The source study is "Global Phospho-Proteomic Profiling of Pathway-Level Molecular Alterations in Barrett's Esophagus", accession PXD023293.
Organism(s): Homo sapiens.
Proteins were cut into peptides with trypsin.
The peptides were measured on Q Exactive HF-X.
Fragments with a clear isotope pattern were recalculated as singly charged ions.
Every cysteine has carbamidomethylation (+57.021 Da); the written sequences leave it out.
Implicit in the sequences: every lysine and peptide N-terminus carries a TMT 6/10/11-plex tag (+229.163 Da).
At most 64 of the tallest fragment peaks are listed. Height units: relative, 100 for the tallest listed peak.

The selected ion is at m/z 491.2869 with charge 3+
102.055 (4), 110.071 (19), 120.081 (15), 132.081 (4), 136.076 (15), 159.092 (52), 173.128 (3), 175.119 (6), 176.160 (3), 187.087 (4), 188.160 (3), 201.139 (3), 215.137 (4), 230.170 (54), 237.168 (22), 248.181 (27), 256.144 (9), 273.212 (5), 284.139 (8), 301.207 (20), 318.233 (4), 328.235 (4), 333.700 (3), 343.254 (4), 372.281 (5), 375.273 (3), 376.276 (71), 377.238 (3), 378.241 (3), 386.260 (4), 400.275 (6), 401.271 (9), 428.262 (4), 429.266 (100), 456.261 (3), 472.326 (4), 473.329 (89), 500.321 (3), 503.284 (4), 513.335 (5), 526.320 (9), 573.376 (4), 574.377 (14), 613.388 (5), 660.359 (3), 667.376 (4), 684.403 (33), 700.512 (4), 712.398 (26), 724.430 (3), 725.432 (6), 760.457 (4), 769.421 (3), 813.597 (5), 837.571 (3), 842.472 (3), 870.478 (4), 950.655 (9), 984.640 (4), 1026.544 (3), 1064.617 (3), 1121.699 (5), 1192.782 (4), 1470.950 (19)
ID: AQPWWTPK, probability 99%
PTMs: only the fixed ones
Elemental formula: C66[13C]8H108N14[15N]2O15
Calculated monoisotopic mass: 1470.8389 Da
Matched intensity: 67%
Backbone bonds with an ion: 7 of 7
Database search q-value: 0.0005
Taxon: Homo sapiens
Precursor neutral mass: 1470.839 Da
Residues whose order the peaks leave open: none
Labelled peaks: y1 376.276 | y2 473.329 | y2++ 237.168 | y3 574.377 | y4 760.457 | b1 301.207 | b2 429.266 | b3 526.320 | b4 712.398 | a1 273.212 | a2 401.271 | a4 684.403 | internal PW-CO 256.144 | internal PW 284.139 | immonium W 159.092 | tag ion 230.170